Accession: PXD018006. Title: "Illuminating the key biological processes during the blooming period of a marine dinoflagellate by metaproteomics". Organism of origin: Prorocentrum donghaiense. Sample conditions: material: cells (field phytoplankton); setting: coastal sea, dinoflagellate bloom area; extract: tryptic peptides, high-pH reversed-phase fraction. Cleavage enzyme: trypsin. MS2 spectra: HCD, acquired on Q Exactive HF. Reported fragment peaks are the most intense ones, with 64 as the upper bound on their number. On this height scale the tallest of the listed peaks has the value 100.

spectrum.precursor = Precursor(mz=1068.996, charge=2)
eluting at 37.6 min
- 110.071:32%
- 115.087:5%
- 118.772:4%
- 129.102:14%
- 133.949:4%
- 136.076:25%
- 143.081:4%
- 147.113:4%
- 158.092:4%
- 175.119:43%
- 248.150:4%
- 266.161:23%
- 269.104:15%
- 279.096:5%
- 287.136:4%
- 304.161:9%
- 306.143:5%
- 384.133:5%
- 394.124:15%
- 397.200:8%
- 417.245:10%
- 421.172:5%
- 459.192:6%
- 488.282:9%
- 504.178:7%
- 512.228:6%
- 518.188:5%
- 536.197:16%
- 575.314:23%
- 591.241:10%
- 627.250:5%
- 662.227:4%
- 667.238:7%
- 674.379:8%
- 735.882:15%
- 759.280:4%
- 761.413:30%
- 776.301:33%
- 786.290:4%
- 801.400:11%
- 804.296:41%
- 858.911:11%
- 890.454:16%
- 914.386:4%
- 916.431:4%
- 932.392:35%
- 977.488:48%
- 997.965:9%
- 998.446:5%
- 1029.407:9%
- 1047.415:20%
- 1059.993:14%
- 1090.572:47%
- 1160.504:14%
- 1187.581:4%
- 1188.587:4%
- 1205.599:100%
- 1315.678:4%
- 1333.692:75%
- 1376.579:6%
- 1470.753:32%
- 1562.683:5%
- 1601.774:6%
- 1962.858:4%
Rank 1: AAYDDMHKDLSESVSALER
Assignment confidence: confident
Modified residues: none; Calculated monoisotopic mass: 2135.9793 Da; Backbone bonds with an ion: 17 of 18; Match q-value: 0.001; Residues whose order the peaks leave open: none
Peaks accounted for:
- 110.071:32% "imm. H"
- 115.087:5% "a2"
- 118.772:4% "unknown"
- 129.102:14% "unknown"
- 133.949:4% "unknown"
- 136.076:25% "imm. Y"
- 143.081:4% "b2"
- 147.113:4% "unknown"
- 158.092:4% "y1-NH3"
- 175.119:43% "y1"
- 248.150:4% "unknown"
- 266.161:23% "int. HK"
- 269.104:15% "int. MH"
- 279.096:5% "int. YD"
- 287.136:4% "y2-NH3"
- 304.161:9% "y2"
- 306.143:5% "b3"
- 384.133:5% "int. DMH"
- 394.124:15% "int. YDD"
- 397.200:8% "int. MHK"
- 417.245:10% "y3"
- 421.172:5% "b4"
- 459.192:6% "unknown"
- 488.282:9% "y4"
- 504.178:7% "unknown"
- 512.228:6% "int. DMHK"
- 518.188:5% "b5-H2O"
- 536.197:16% "b5"
- 575.314:23% "y5"
- 591.241:10% "unknown"
- 627.250:5% "unknown"
- 662.227:4% "unknown"
- 667.238:7% "b6"
- 674.379:8% "y6"
- 735.882:15% "y13^2"
- 759.280:4% "unknown"
- 761.413:30% "y7"
- 776.301:33% "a7"
- 786.290:4% "b7-H2O"
- 801.400:11% "y14^2"
- 804.296:41% "b7"
- 858.911:11% "y15^2"
- 890.454:16% "y8"
- 914.386:4% "b8-H2O"
- 916.431:4% "y16^2"
- 932.392:35% "b8"
- 977.488:48% "y9"
- 997.965:9% "y17^2"
- 998.446:5% "unknown"
- 1029.407:9% "b9-H2O"
- 1047.415:20% "b9"
- 1059.993:14% "precursor-H2O^2"
- 1090.572:47% "y10"
- 1160.504:14% "b10"
- 1187.581:4% "y11-H2O"
- 1188.587:4% "y11-H2O+i"
- 1205.599:100% "y11"
- 1315.678:4% "y12-H2O"
- 1333.692:75% "y12"
- 1376.579:6% "b12"
- 1470.753:32% "y13"
- 1562.683:5% "b14"
- 1601.774:6% "unknown"
- 1962.858:4% "b18"